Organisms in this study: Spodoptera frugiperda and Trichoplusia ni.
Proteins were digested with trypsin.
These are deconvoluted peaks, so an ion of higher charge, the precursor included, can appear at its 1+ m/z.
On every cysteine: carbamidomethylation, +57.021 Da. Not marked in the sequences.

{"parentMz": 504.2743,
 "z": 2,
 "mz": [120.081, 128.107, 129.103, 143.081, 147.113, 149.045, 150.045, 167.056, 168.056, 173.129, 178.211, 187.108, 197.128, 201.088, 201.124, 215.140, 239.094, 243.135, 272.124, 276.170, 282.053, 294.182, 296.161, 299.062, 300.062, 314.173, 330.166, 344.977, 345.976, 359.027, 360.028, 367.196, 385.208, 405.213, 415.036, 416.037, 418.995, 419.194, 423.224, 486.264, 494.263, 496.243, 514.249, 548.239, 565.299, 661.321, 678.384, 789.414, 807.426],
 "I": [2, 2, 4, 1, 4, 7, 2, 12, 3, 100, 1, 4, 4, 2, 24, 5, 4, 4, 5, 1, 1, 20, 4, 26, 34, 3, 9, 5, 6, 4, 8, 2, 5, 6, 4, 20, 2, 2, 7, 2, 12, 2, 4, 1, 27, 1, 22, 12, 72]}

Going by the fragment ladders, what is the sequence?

The precursor has m/z 504.2743 and charge 2+, which gives a neutral mass of 1006.534 Da.

Beginning at water plus a proton (19.018), read the y ions from the C-terminus:
y1 147.113: +128.095 = K
y2 294.182: +147.069 = F
y3 423.224: +129.042 = E
y4 494.263: +71.039 = A
y5 565.299: +71.036 = A
y6 678.384: +113.085 = L/I
y7 807.426: +129.042 = E
Difference between MH+ and the last y ion: 200.12 = a gap that could be L/I + S, or T + V

b ladder as read from the N-terminus, with a proton (1.007) as the base:
b2 201.124: +200.117 = a gap that could be L/I + S, or T + V
b3 330.166: +129.042 = E

Result: (200.117 Da)ELAAEFK, incomplete where a mass is shown. Read L as L or I.

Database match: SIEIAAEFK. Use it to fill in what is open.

200.117: SI, 200.116 by calculation
Its calculated mass is 1006.534 Da, and the precursor gives 1006.534.

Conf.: firm
Peak assignments:
147.113  y1
294.182  y2
423.224  y3
494.263  y4
565.299  y5
678.384  y6
807.426  y7
201.124  b2
330.166  b3
129.103  y1-H2O
276.170  y2-H2O
405.213  y3-H2O
789.414  y7-H2O
173.129  a2
143.081  int(AA)
201.088  int(AE)
215.140  int(IE-CO)
243.135  int(IE)
272.124  int(AAE)
296.161  int(EIA-H2O)
314.173  int(EIA)
385.208  int(EIAA)
419.194  int(AAEF)
120.081  immonium F